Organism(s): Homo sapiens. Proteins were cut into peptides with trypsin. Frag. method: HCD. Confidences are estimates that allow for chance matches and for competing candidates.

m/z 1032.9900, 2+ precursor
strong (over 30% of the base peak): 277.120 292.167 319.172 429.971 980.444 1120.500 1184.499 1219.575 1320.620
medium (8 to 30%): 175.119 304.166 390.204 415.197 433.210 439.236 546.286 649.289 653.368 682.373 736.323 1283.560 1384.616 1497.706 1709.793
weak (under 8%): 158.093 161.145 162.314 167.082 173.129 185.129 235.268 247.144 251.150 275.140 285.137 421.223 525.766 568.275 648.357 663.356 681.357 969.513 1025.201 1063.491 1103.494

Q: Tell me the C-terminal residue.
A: R (arginine).

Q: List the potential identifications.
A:
1) YKFEITVGM[+15.9949]PFSSGADGSR (firm)

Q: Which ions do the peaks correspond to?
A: y1-NH3 = 158.093; y1 = 175.119; b2-NH3 = 275.140; int. FE = 277.120; b2 = 292.167; y3 = 319.172; int. FEI = 390.204; b3-H2O = 421.223; b3 = 439.236; b4 = 568.275; y7 = 649.289; a5 = 653.368; b5-H2O = 663.356; b5 = 681.357; y8 = 736.323; y10 = 980.444; y12-CH4SO = 1120.500; y12 = 1184.499; y13-CH4SO = 1219.575; y13 = 1283.560; y14-CH4SO = 1320.620; y14 = 1384.616; y15 = 1497.706

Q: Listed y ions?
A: y1, y3, y7, y8, y10, y12, y13, y14 and y15.

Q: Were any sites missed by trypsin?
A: Yes, 1; the enzyme did not cut after K2.